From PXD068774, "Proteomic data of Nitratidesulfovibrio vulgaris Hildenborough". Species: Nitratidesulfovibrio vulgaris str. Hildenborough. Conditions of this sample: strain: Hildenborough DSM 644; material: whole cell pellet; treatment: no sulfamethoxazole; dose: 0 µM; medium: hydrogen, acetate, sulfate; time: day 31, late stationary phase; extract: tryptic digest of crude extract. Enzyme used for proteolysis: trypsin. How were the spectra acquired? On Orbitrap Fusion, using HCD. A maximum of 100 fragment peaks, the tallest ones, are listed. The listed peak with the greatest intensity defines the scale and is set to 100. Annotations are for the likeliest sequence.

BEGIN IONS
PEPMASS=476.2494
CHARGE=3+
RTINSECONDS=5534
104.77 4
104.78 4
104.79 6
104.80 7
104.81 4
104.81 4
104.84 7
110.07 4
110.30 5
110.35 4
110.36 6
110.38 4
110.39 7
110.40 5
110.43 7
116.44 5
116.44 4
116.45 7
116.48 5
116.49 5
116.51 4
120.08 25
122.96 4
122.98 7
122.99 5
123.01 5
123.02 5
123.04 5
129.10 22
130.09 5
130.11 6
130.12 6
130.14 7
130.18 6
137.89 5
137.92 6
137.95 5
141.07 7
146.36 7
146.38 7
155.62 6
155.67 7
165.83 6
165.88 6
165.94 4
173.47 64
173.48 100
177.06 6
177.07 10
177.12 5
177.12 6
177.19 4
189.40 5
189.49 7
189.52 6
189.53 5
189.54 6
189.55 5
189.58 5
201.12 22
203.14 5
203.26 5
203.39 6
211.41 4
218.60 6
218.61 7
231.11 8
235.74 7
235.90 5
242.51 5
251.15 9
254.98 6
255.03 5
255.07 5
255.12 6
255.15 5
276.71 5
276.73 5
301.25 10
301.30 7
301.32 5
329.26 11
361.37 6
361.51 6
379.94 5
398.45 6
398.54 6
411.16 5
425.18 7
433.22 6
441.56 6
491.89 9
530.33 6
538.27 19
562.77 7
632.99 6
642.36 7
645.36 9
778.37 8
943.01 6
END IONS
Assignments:
immonium H 110.07
immonium F 120.08
b2 251.15
y4 530.33
b5 538.27
y5 645.36
Rank 1: HISEAPFDEIIR, probability 90%
Molecular formula: C64H99N17O20
Calculated monoisotopic mass: 1425.7252 Da
Mass error: +0.8 ppm
Cleavages seen: 4 of 11
Observed mass: 1425.726 Da